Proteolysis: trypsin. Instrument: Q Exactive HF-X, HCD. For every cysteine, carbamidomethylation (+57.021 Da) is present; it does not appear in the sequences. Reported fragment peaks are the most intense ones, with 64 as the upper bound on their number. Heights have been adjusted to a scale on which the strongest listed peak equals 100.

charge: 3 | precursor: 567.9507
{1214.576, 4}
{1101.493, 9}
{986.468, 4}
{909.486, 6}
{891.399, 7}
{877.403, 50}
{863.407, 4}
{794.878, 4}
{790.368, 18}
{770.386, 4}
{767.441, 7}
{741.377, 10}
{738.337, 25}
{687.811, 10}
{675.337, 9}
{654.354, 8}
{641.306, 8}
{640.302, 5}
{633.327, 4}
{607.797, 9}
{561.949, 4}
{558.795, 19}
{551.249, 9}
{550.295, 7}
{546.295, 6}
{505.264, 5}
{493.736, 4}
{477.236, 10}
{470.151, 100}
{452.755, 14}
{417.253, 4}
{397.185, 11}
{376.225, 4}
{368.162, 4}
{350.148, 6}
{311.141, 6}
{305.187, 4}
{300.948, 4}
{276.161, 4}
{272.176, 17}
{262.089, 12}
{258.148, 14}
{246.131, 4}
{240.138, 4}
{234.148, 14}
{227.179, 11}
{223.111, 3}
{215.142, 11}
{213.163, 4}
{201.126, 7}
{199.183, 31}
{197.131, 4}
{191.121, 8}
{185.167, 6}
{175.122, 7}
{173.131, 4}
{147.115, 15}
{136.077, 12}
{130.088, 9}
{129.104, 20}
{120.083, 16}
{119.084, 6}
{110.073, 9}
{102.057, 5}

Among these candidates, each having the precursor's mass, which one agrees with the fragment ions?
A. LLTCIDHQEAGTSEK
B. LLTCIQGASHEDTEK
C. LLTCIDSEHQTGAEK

C; LLTCIDSEHQTGAEK.

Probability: 0.99
Fragment assignments:
  102.06 Imm-E
  110.07 Imm-H
  129.10 y1-H2O
  130.09 y1-NH3
  147.12 y1
  199.18 a2
  227.18 b2
  258.15 y2-H2O
  276.16 y2
  493.74 y9^2+
  505.26 y5
  551.25 y10^2+
  561.95 precursor-H2O^3+
  607.80 y11^2+
  633.33 y6
  641.31 b11-NH3^2+
  687.81 y12^2+
  738.34 y13^2+
  770.39 y7
  794.88 y14^2+
  986.47 y9
  1101.49 y10
  1214.58 y11